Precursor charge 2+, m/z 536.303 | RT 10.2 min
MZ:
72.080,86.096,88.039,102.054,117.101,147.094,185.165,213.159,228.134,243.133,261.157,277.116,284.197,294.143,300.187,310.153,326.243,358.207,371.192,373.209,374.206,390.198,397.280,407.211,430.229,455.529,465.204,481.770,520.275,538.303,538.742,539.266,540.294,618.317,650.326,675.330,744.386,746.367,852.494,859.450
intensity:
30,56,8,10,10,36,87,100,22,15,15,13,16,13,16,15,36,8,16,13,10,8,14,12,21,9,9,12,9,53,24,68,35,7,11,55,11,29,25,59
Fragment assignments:
373.209: y3+ +PEK
675.330: y7+
746.367: y8+ +A
859.450: y9+ +L
430.229: y9++
213.159: b2+ +LV
326.243: b3+ +L
397.280: b4+ +A
185.165: a2+
284.197: int. VLA
72.080: immonium V
86.096: immonium L/I
102.054: immonium E
Assignment: LVLAGGSTPEK, probability 0.99
Chemical formula: C47H82N12O16; Calculated monoisotopic mass: 1070.5972 Da; Share of listed intensity explained: 52%; Bond coverage: 4 of 10; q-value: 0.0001; Precursor neutral mass: 1070.591 Da

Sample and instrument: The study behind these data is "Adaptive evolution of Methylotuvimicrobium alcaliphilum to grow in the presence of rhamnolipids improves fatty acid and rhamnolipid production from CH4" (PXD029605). Source species: Methylotuvimicrobium alcaliphilum 20Z. The study asks how a Methylotuvimicrobium alcaliphilum strain adapted by laboratory evolution to tolerate rhamnolipids differs from its parent when grown on methane without rhamnolipids. The wild-type and adapted (DASS) strains were grown in triplicate in Pi medium under methane–air, and cells were harvested at 24 and 48 h for whole-proteome analysis. Proteomic results were combined with metabolite and fatty acid measurements. Experimental condition: material: cells; medium: Pi medium with methane. The digest was prepared with trypsin. Analysis was carried out on 6550 iFunnel Q-TOF LC/MS.